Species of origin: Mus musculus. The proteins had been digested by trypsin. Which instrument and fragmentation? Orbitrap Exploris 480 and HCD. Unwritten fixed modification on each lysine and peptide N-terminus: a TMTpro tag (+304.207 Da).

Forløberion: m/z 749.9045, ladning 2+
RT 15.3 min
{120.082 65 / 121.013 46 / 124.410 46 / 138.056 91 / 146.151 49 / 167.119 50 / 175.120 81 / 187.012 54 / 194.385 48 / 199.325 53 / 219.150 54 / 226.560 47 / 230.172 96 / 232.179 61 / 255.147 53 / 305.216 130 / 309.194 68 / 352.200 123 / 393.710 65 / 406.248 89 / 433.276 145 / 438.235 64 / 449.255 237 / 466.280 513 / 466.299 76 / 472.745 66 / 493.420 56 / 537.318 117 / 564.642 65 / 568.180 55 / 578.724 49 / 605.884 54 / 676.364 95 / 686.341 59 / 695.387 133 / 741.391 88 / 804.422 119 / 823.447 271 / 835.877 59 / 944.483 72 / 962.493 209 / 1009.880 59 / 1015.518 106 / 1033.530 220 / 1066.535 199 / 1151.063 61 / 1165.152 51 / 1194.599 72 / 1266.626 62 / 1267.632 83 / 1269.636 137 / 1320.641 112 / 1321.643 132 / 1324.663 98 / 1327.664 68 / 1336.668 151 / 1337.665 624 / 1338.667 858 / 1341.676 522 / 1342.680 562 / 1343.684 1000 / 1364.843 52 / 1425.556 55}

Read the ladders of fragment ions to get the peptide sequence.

Precursor m/z 749.9045, charge 2+, neutral mass 1497.794 Da.

In the y series, reading runs from the C-terminus and begins at water plus a proton (19.018):
y1 175.120: +156.102 = R
y 466.280: +291.160 = a gap that this step does not resolve
y 537.318: +71.038 = A
y 695.387: +158.069 = a gap consistent with A + S, or G + T
y 823.447: +128.060 = Q
y 1066.535: +243.088 = a gap consistent with D + Q, or E + N, or G + W
Step from the final y ion to the whole peptide (MH+): 432.27 = Q with the terminal +304.21

b series read N-terminus first; origin at a proton (1.007):
b1 433.276: +432.269 = Q with the terminal +304.21
b3 676.364: +243.088 = a gap consistent with D + Q, or E + N, or G + W
b4 804.422: +128.058 = Q
b6 962.493: +158.071 = a gap consistent with A + S, or G + T
b7 1033.530: +71.037 = A

These steps get as far as Q[gap 243.088]Q[gap 158.071]A[gap 291.160]R, leaving the gaps open.

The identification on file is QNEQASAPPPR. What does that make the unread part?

Gap 243.088 -> NE (243.086)
Gap 158.071 -> AS (158.069)
Gap 291.160 -> PPP (291.158)
Total: 1497.786 Da calculated, 1497.794 Da from the precursor.

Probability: 0.99
Fragment assignments:
y1	175.120
y4	466.280
y5	537.318
y7	695.387
y8	823.447
y10	1066.535
b1	433.276
b3	676.364
b4	804.422
b6	962.493
b7	1033.530
y2-17	255.147
y3-17	352.200
y4-17	449.255
b6-18	944.483
b7-18	1015.518
precursor-17(2+)	741.391
whole tag	305.216